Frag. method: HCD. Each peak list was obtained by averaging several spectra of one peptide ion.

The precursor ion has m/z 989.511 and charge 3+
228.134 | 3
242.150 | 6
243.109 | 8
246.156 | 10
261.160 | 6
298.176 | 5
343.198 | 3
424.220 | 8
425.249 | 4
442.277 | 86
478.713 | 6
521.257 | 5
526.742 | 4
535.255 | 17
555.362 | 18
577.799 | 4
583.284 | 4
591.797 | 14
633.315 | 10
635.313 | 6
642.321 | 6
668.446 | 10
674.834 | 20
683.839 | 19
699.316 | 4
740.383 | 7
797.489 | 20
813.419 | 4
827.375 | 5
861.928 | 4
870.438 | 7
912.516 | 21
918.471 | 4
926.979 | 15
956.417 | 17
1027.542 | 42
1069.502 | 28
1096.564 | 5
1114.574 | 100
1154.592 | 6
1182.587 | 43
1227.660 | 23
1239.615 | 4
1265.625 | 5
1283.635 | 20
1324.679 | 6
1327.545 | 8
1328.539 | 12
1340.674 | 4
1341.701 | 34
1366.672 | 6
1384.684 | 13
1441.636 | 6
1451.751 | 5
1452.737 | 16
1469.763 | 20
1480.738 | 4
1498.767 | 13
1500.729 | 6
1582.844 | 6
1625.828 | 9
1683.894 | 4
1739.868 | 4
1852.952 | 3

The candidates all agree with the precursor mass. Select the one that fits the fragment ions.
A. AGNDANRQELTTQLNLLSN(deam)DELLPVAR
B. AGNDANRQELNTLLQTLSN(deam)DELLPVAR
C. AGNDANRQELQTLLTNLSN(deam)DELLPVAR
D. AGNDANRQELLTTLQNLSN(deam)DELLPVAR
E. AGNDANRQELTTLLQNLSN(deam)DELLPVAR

AGNDANRQELLTTLQNLSN(deam)DELLPVAR, option D. Count the b and y ions that match: 20 for A, 20 for B, 23 for C, 31 for D and 26 for E.

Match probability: 0.99
Fragment matches:
y10+ 1114.57
y4+ 442.28
b11+ 1182.59
y9+ 1027.54
y12+ 1341.70
b10+ 1069.50
y11+ 1227.66
y8+ 912.52
b12+ 1283.64
y13+ 1469.76
y7+ 797.49
b13-H2O++ 683.84
y5+ 555.36
b9+ 956.42
b10++ 535.26
y13-NH3+ 1452.74
b17++ 926.98
b11++ 591.80
b13+ 1384.68
b12-H2O++ 633.32
y6+ 668.45
y2+ 246.16
b15+ 1625.83
b3+ 243.11
b16++ 870.44
b14-H2O++ 740.38
b12++ 642.32
b9++ 478.71
y12-NH3+ 1324.68
a11+ 1154.59
internal-LQ 242.15
b13-H2O+ 1366.67
y14+ 1582.84
y10-H2O+ 1096.56
b12-H2O+ 1265.63
b8+ 827.38
y13-H2O+ 1451.75
b15++ 813.42
b16-NH3++ 861.93
b14-NH3+ 1480.74
b17-NH3++ 918.47
b7+ 699.32
y15+ 1683.89
b16+ 1739.87
b10-NH3++ 526.74
y4-NH3+ 425.25
b11-NH3++ 583.28
internal-NL 228.13
b17+ 1852.95
internal-TLQ 343.20